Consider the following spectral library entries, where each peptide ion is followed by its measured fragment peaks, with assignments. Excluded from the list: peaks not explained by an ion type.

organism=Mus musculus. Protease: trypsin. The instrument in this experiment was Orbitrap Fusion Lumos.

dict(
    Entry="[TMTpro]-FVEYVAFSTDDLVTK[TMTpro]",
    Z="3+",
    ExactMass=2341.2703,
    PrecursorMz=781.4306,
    mass_to_charge=[120.080, 136.075, 189.087, 305.214, 332.108, 419.140, 424.287, 451.319, 452.282, 551.351, 552.367, 651.435, 680.393, 764.518, 815.461, 843.455, 879.544, 914.528, 942.524, 1013.560, 1160.627],
    intensity=[0.26, 0.31, 0.05, 0.15, 0.07, 0.08, 0.04, 0.48, 0.15, 0.12, 0.66, 0.25, 0.62, 0.05, 0.11, 1.00, 0.04, 0.05, 0.55, 0.57, 0.07],
    assignment=["F immonium", "Y immonium", "internal ST", "cleaved tag", "internal TDD", "internal STDD", "a1+", "y1+", "b1+", "b2+", "y2+", "y3+", "b3+", "y4+", "a4+", "b4+", "y5+", "a5+", "b5+", "b6+", "b7+"]
)
Assignment confidence: 0.99